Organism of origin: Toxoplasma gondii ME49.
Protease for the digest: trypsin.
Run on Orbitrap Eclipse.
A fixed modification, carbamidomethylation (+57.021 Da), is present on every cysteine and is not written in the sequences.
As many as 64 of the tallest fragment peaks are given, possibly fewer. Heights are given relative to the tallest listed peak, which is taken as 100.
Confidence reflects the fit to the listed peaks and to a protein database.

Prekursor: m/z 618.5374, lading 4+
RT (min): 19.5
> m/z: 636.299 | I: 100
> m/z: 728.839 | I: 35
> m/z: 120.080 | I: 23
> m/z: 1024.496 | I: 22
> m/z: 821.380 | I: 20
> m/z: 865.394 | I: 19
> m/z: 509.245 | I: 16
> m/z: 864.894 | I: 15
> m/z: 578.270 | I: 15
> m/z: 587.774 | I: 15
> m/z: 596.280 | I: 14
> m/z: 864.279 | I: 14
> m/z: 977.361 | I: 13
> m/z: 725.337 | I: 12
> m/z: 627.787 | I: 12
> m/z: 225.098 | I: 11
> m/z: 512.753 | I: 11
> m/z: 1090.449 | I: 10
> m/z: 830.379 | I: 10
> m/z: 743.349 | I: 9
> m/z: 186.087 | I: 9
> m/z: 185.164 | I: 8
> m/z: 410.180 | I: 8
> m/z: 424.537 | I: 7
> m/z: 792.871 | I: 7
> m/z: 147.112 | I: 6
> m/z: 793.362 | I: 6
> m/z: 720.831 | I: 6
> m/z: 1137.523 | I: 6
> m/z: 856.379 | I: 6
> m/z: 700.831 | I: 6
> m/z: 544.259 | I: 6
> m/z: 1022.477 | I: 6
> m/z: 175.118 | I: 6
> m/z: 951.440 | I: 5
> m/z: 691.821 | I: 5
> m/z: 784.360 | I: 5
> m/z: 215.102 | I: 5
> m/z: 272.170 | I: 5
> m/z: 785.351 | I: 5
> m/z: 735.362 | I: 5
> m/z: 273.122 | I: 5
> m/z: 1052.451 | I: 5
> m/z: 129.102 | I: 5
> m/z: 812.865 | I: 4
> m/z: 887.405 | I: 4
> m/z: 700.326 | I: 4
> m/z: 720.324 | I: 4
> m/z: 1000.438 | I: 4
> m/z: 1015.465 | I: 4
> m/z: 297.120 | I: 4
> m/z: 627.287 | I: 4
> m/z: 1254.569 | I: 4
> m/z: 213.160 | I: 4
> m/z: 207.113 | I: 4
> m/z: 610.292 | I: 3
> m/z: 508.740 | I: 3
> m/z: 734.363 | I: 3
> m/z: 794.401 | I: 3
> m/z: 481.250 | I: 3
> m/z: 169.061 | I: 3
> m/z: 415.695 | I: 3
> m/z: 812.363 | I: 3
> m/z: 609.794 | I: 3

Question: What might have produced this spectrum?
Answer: SHGGAVSFSGQGQPSACENQGRPR
Estimated probability: 0.99

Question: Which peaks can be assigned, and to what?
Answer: 175.118 [y1] | 272.170 [y2] | 508.740 [y8(2+)] | 544.259 [y9(2+)] | 587.774 [y10(2+)] | 636.299 [y11(2+)] | 424.537 [y11(3+)] | 700.326 [y12(2+)] | 728.839 [y13(2+)] | 792.871 [y14(2+)] | 821.380 [y15(2+)] | 864.894 [y16(2+)] | 225.098 [b2] | 410.180 [b5] | 509.245 [b6] | 596.280 [b7] | 743.349 [b8] | 830.379 [b9] | 415.695 [b9(2+)] | 887.405 [b10] | 1015.465 [b11] | 1254.569 [y11-NH3] | 627.787 [y11-NH3(2+)] | 691.821 [y12-NH3(2+)] | 720.324 [y13-NH3(2+)] | 784.360 [y14-NH3(2+)] | 812.865 [y15-NH3(2+)] | 856.379 [y16-NH3(2+)] | 1022.477 [y19-H2O(2+)] | 578.270 [b7-H2O] | 725.337 [b8-H2O] | 812.363 [b9-H2O] | 481.250 [a6] | 186.087 [internal GQ] | 273.122 [internal SGQ] | 120.080 [Imm-F] | 700.831 [y12(2+) 13C] | 720.831 [y13-NH3(2+) 13C] | 865.394 [y16(2+) 13C]

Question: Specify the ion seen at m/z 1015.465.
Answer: Identity of m/z 1015.465: b11 - the first 11 residues (SHGGAVSFSGQ), charge 1+.